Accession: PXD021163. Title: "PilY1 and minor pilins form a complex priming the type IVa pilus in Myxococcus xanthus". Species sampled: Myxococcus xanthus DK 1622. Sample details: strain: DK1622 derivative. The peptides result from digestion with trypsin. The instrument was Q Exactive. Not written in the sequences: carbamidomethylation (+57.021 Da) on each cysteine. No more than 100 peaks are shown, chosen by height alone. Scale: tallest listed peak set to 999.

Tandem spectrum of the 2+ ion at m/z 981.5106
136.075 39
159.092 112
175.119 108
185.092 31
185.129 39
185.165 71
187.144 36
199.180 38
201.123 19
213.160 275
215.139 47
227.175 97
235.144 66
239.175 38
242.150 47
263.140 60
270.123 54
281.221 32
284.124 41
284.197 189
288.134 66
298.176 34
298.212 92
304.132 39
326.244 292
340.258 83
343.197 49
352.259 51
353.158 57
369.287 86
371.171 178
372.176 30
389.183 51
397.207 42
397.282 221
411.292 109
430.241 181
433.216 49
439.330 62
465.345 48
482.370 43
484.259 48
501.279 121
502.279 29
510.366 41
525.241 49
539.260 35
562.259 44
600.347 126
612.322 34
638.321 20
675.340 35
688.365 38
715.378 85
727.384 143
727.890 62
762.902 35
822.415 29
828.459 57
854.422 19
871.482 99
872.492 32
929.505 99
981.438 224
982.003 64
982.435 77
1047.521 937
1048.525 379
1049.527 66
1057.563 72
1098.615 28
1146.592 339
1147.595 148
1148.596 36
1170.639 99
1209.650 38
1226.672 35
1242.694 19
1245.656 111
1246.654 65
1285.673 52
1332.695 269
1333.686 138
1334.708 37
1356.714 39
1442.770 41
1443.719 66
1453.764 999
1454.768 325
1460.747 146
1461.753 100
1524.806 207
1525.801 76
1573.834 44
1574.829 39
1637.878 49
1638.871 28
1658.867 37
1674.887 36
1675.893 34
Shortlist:
#1 WTTLQSVVPQFLENSGR - near certain, 99%
Intensity explained: 37% | Species: Myxococcus xanthus | Precursor neutral mass: 1961.007 Da
Labelled peaks:
y_9	1047.521
y_9 M+1	1048.525
y_10	1146.592
y_12	1332.695
b_3-H2O	371.171
y_10 M+1	1147.595
y_13	1460.747
immonium W	159.092
y_11	1245.656
y_1	175.119
y_13 M+1	1461.753
y_13-NH3	1443.719
b_2	288.134
y_9 M+2	1049.527
y_11 M+1	1246.654
b_2-H2O	270.123
b_3	389.183
int TLQ	343.197
y_4	433.216
b_4-H2O	484.259
y_14	1573.834
y_5	562.259
y_14 M+1	1574.829
y_10 M+2	1148.596
y_15	1674.887
y_6	675.340
b_5-H2O	612.322
y_15 M+1	1675.893
b_3-H2O M+1	372.176
y_7	822.415
Probably co-isolated: VLLLAPADLQTLDVAPSAR, charge 2, m/z 982.07; its peaks: b_2 213.160, b_3 326.244, y_4 430.241, b_4 439.330, y_5 501.279, b_5 510.366, y_6 600.347, y_7 715.378, y_8 828.459, y_9 929.505, y_10 1057.563, y_12 1285.673, y_13 1356.714, y_14 1453.764, y_15 1524.806, y_16 1637.878